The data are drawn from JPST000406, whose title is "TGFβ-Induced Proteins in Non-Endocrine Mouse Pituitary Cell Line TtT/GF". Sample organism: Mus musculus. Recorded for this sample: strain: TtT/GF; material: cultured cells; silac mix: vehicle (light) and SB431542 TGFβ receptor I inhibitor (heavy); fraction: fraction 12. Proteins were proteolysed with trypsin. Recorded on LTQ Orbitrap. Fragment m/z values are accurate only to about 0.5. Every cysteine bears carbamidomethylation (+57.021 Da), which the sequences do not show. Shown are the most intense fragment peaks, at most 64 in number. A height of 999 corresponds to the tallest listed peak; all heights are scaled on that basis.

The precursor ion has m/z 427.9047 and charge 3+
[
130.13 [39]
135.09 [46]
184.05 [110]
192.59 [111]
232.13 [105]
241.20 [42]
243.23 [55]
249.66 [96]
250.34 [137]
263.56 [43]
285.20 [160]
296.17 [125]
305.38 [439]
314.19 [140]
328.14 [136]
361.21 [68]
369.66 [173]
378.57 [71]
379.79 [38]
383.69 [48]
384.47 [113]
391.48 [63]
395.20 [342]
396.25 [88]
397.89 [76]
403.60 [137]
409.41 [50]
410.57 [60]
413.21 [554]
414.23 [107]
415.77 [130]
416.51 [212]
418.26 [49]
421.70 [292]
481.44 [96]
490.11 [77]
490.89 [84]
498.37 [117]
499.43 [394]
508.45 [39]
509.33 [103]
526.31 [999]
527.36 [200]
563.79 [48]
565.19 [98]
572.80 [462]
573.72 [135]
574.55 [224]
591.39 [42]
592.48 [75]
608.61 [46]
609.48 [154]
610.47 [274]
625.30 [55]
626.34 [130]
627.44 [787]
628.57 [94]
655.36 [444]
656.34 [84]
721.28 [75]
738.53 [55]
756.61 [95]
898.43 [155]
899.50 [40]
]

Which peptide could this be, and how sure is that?
HFQLEQDK[Label:13C(6)]PK[Label:13C(6)] (prob. 0.99)

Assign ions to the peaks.
y1-H2O at 135.09; y2-H2O at 232.13; y2 or y4 2+ at 250.34; b2 at 285.20; y5-H2O 2+ at 305.38; y5 2+ at 314.19; b5 2+ at 328.14; y3 at 384.47; b3-H2O at 395.20; b3 at 413.21; b3 isotope at 414.23; y4-H2O at 481.44; a4 at 498.37; y4 or y8 2+ at 499.43; b4-NH3 at 509.33; b4 at 526.31; b4 isotope at 527.36; b9 2+ at 565.19; y9 2+ at 572.80; y5 at 627.44; y5 isotope at 628.57; b5 at 655.36; b5 isotope at 656.34; y6-H2O at 738.53; y6 at 756.61; b7 at 898.43; b7 isotope at 899.50

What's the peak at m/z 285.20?
The ion observed at m/z 285.20 is b2. It represents the first 2 residues (HF), charge 1+.